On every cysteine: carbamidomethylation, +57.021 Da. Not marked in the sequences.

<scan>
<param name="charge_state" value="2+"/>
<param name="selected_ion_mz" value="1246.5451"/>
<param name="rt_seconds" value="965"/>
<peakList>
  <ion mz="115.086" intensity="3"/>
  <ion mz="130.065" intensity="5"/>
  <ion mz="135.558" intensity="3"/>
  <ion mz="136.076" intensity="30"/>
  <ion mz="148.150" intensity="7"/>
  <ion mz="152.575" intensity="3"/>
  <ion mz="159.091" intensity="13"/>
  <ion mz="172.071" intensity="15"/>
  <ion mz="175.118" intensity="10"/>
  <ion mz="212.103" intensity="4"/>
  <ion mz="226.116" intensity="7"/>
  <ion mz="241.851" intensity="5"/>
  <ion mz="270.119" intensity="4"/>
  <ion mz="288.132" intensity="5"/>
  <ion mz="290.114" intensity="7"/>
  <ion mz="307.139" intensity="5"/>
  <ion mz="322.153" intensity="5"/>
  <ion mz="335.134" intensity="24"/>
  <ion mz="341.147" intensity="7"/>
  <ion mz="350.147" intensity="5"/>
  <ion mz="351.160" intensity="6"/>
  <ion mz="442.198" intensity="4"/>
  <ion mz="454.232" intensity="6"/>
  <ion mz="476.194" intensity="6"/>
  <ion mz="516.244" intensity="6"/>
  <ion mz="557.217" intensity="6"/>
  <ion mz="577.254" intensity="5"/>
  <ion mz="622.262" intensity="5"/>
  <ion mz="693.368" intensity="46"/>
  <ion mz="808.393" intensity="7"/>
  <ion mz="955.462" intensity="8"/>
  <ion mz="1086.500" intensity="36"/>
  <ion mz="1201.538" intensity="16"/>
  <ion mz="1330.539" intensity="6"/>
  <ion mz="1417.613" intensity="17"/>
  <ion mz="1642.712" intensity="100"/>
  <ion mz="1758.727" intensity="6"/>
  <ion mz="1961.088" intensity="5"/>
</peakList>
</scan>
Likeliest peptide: GNYWTLDPQSEDMFDNGSFLR, secure, 99%
Modified residues: none
Calculated mass: 2491.0750 Da
Precursor mass error: +0.2 ppm
Share of listed intensity explained: 83%
Bond coverage: 11 of 20
Residues the ladder does not order: G1-N2, W4-T5, L6-D7, P8-Q9, S10-E11, N16-L20
Fragment assignments:
136.076 Y immonium
159.091 W immonium
172.071 b2
175.118 y1
226.116 int PQ
288.132 int WT
307.139 a3
322.153 int YW-CO
335.134 b3
341.147 int DPQ
350.147 int YW
454.232 int LDPQ
516.244 int WTLD
557.217 int PQSED
622.262 b5
693.368 y6
808.393 y7
955.462 y8
1086.500 y9
1201.538 y10
1417.613 y12
1642.712 y14

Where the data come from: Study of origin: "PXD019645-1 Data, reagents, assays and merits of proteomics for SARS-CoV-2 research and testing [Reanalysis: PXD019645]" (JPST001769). The peptides come from proteins digested with trypsin. These spectra were measured on Orbitrap Fusion Lumos.